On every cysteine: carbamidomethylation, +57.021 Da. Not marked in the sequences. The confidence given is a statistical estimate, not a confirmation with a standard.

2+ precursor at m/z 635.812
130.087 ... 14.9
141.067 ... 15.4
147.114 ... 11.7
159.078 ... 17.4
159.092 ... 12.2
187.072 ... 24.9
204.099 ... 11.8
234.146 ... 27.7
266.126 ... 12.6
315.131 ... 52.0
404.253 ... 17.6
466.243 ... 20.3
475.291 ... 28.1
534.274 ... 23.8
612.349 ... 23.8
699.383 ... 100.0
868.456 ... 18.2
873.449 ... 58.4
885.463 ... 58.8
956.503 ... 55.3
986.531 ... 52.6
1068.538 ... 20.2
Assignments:
y1 +K 147.114
y2 +S 234.146
y4 +GI 404.253
y5 +A 475.291
y6 +H 612.349
y7 +S 699.383
y8 +W 885.463
y9 +A 956.503
b2 +GE 187.072
b3 +Q 315.131
y1-17 130.087
y10-17(2+) 534.274
a2 159.078
HAG internal 266.126
Imm-W 159.092
Proposed peptides:
* GEQAWSHAGISK - near certain, 99%
Modifications: none
Chemical formula: C55H83N17O18
Cleavages seen: 9 of 11
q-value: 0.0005
Source protein: Titin (Ttn, A2ASS6)
Neutral mass: 1269.609 Da
Stretches of unproven order: G1-E2, G9-I10

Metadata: Species: Mus musculus. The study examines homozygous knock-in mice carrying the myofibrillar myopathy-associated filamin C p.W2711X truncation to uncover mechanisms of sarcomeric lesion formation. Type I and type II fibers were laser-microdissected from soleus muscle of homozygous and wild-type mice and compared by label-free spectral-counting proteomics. Experimental condition: material: soleus muscle fiber sarcoplasm, laser-microdissected; extract: tryptic digest. Proteins were subjected to digestion with trypsin. Spectrometer: Q Exactive.